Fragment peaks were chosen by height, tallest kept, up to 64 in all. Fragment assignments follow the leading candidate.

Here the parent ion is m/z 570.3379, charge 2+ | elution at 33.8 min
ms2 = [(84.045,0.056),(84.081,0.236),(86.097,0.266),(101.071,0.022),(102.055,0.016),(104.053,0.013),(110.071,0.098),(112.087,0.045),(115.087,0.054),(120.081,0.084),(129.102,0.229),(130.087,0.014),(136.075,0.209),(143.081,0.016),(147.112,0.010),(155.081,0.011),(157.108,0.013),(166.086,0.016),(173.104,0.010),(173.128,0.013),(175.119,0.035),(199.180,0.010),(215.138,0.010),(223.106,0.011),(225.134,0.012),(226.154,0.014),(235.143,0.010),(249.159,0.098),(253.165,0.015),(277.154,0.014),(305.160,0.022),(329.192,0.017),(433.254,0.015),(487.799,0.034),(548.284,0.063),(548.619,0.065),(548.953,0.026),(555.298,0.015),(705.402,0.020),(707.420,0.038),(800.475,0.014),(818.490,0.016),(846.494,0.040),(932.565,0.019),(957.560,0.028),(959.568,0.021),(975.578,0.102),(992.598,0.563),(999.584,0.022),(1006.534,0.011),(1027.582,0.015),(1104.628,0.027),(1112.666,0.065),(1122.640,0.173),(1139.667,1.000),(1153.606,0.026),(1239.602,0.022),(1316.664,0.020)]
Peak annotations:
166.09  y1 +F
707.42  y6
277.15  b2 +YI
433.25  b3 +R
705.40  b6 +GSK
818.49  b7 +I
487.80  b8²⁺ +R
305.16  y2-NH3
846.49  y7-NH3
959.57  y8-NH3
800.48  b7-H2O
957.56  b8-NH3
249.16  a2
1139.67  parent
84.08  K-NH3 immonium
86.10  L/I immonium
112.09  R-NH3 immonium
120.08  F immonium
136.08  Y immonium
Top hit: YIRGSKIRF
Assignment confidence: very strong, 98%
Close rivals: none in contention
Molecular formula: C53H86N16O12 | Monoisotopic mass: 1138.6611 Da | Precursor error: +0.1 ppm | Intensity explained: 53% | Bond coverage: 5 of 8 | From protein: Small nuclear ribonucleoprotein Sm D3 (SNRPD3, P62318) | Residues: 62-70 | Observed mass: 1138.661 Da | Stretches of unproven order: Y1-I2, G4-K6

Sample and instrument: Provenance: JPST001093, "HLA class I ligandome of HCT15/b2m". In terms of species, the sample is from Homo sapiens. Sample preparation did not include digestion with a protease. Mass spectrometer used: Q Exactive.